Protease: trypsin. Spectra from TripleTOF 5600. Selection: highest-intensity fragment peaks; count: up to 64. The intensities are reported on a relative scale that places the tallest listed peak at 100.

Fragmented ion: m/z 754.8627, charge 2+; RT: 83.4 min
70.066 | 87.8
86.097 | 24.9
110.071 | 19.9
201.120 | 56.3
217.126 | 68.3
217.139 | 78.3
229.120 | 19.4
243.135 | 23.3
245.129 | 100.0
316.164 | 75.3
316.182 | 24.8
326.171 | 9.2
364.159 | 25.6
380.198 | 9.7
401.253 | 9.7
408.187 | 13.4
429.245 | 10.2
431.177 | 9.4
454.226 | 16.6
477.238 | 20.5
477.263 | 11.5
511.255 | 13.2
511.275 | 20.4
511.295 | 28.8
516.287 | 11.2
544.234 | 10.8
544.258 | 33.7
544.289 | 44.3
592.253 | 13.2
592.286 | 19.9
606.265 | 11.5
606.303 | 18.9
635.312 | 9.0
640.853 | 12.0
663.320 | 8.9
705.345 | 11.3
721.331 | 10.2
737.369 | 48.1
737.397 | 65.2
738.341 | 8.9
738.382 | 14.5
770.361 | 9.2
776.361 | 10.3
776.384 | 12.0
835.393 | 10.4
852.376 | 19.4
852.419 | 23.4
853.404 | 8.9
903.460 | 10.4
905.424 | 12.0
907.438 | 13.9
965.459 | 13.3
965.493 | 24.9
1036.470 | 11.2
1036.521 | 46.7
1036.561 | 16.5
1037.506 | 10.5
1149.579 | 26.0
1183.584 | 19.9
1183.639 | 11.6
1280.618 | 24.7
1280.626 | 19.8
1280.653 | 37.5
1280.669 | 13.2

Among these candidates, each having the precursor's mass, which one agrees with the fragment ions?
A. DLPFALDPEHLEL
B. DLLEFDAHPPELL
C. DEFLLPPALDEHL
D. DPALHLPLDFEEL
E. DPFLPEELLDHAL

Option A: DLPFALDPEHLEL.

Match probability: 0.99
Matched peaks: 70.066 = immonium P, 316.164 = int PFA, 201.120 = a2, 737.369 = y6, 1036.521 = y9, 544.289 = b5, 1280.653 = y11, 511.295 = y4, 364.159 = int PEH, 965.493 = y8, 86.097 = immonium L/I, 852.419 = y7, 243.135 = y2-H2O, 477.238 = int PEHL, 1183.584 = y10, 110.071 = immonium H, 592.286 = y10^2, 229.120 = b2, 738.382 = y6 isotope, 640.853 = y11^2, 516.287 = a5, 429.245 = int LPFA, 380.198 = int EHL, 326.171 = b3